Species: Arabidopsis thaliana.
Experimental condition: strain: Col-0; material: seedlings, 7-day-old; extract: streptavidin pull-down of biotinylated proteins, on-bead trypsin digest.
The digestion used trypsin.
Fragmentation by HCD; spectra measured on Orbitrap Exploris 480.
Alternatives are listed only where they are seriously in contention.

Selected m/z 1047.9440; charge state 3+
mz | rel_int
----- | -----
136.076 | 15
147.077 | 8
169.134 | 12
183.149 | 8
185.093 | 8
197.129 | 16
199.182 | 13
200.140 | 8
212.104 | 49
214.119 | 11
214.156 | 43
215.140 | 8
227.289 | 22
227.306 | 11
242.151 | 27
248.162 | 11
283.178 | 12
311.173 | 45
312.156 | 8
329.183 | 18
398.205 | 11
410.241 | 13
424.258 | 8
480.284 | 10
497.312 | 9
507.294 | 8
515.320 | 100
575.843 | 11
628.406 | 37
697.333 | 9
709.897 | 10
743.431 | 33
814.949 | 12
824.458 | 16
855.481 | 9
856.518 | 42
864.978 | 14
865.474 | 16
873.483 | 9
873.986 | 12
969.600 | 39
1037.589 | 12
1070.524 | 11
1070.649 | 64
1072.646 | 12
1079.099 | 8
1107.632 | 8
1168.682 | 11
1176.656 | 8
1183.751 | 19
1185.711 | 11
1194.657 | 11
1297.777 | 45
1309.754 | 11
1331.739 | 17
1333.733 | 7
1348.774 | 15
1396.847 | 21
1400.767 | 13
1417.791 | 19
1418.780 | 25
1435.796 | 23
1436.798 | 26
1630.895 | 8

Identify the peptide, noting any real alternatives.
{"QISPVPIHLSIYSPNVVNLTLIDLPGLTK": 0.90}

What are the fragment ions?
515.320 [y5]; 1070.649 [y10]; 212.104 [int. PN]; 311.173 [b3-H2O]; 1297.777 [y12]; 214.156 [a2]; 856.518 [y8]; 969.600 [y9]; 628.406 [y6]; 743.431 [y7]; 242.151 [b2]; 1436.798 [b13 M+1]; 1418.780 [b13-NH3]; 1435.796 [b13]; 1396.847 [y13]; 1417.791 [b13-H2O]; 329.183 [b3]; 1331.739 [b12-NH3]; 865.474 [b16-NH3++ M+1]; 197.129 [int. PV]; 136.076 [imm Y]; 1348.774 [b12]; 864.978 [b16-NH3++]; 410.241 [int. PNVV]; 169.134 [int. PV-CO]; 814.949 [b15-H2O++]; 873.986 [b16++ M+1]; 214.119 [int. NV]; 1168.682 [b11-NH3]; 398.205 [int. SPNV]; 1185.711 [b11]; 248.162 [y2]; 855.481 [b8-NH3]; 873.483 [b16++]; 497.312 [y5-H2O]; 215.140 [int. LT]; 312.156 [b3-NH3]; 185.093 [int. SP]; 507.294 [b5-H2O]

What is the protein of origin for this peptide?
Phragmoplastin DRP1E (DRP1E, Q9FNX5), residues 126 to 154 (other genes whose proteins hold it: 2).

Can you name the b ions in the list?
b2, b3, b11, b12, b13 and b16.

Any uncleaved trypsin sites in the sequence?
Zero.

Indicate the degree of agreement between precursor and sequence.
The error is +8.0 ppm, given a calculated m/z of 1047.9356.